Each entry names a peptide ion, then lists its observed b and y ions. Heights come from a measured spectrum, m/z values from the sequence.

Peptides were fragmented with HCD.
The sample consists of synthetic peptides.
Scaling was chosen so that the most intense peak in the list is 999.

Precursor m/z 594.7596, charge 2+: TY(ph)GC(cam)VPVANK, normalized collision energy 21
147.113|90 "y1"
261.156|110 "y2"
332.193|150 "y3"
345.085|410 "b2"
402.106|30 "b3"
431.261|30 "y4"
528.314|999 "y5"
562.137|170 "b4"
627.382|150 "y6"
661.205|519 "b5"
844.435|559 "y8"
857.326|120 "b7"
928.363|80 "b8"
1042.406|40 "b9"
1087.464|30 "y9"

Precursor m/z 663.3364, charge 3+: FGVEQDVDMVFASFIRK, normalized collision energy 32
147.113|20 "y1"
205.097|320 "b2"
303.214|60 "y2"
304.166|150 "b3"
325.703|40 "y5++"
361.221|70 "y6++"
416.298|60 "y3"
433.208|60 "b4"
434.756|170 "y7++"
484.290|50 "y8++"
549.810|70 "y9++"
561.267|40 "b5"
563.366|140 "y4"
607.324|130 "y10++"
650.398|470 "y5"
656.858|110 "y11++"
676.294|60 "b6"
714.371|250 "y12++"
721.436|569 "y6"
775.362|20 "b7"
778.401|240 "y13++"
842.922|410 "y14++"
868.504|999 "y7"
890.389|260 "b8"
892.456|110 "y15++"
920.967|260 "y16++"
967.572|290 "y8"
1021.430|150 "b9"
1098.613|150 "y9"
1120.498|60 "b10"
1213.640|270 "y10"
1312.708|90 "y11"
1427.735|100 "y12"
1555.794|10 "y13"

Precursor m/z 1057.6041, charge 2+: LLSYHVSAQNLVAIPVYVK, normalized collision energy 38
147.113|320 "y1"
227.175|210 "b2"
246.181|250 "y2"
314.207|110 "b3"
409.245|500 "y3"
500.267|80 "b9++"
508.313|60 "y4"
557.288|260 "b10++"
605.366|999 "y5"
613.830|200 "b11++"
614.330|490 "b5"
663.364|20 "b12++"
698.883|20 "b13++"
713.398|370 "b6"
718.450|90 "y6"
789.487|70 "y7"
800.430|160 "b7"
871.467|120 "b8"
999.526|210 "b9"
1113.569|410 "b10"
1226.653|240 "b11"
1325.721|170 "b12"
1396.758|140 "b13"
1401.810|30 "y13"
1509.842|30 "b14"

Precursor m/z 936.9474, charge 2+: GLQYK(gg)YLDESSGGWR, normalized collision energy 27
171.113|90 "b2"
175.119|60 "y1"
299.171|350 "b3"
361.198|20 "y2"
418.220|40 "y3"
462.235|110 "b4"
475.241|90 "y4"
562.273|110 "y5"
649.305|240 "y6"
704.373|270 "b5"
706.334|130 "y11++"
778.348|250 "y7"
787.865|250 "y12++"
851.895|130 "y13++"
867.436|170 "b6"
893.375|519 "y8"
908.437|110 "y14++"
980.520|140 "b7"
1006.459|569 "y9"
1095.547|60 "b8"
1169.522|999 "y10"
1224.589|60 "b9"
1411.660|310 "y11"
1574.723|190 "y12"

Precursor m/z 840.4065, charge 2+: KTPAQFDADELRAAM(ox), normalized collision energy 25
166.053|50 "y1"
230.150|90 "b2"
464.229|40 "y4"
526.298|20 "b5"
577.313|50 "y5"
641.790|20 "y11++"
673.367|10 "b6"
677.309|30 "y12++"
686.846|30 "b12++"
706.355|80 "y6"
722.365|20 "b13++"
725.835|999 "y13++"
757.884|80 "b14++"
776.359|220 "y14++"
788.394|50 "b7"
821.382|40 "y7"
892.419|110 "y8"
974.458|50 "b9"
1007.446|90 "y9"
1103.500|20 "b10"
1154.515|130 "y10"
1282.573|50 "y11"
1450.663|80 "y13"

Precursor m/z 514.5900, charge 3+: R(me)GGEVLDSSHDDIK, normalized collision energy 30
147.113|190 "y1"
260.197|410 "y2"
313.685|20 "b6++"
314.158|20 "y5++"
357.674|20 "y6++"
375.224|20 "y3"
401.190|60 "y7++"
414.210|240 "b4"
458.704|30 "y8++"
490.251|40 "y4"
513.278|470 "b5"
515.246|60 "y9++"
526.760|40 "b10++"
584.273|120 "b11++"
626.362|100 "b6"
627.310|60 "y5"
641.787|999 "b12++"
698.329|30 "b13++"
714.342|70 "y6"
741.389|190 "b7"
801.374|100 "y7"
828.421|40 "b8"
915.453|90 "b9"
916.401|180 "y8"
1029.485|30 "y9"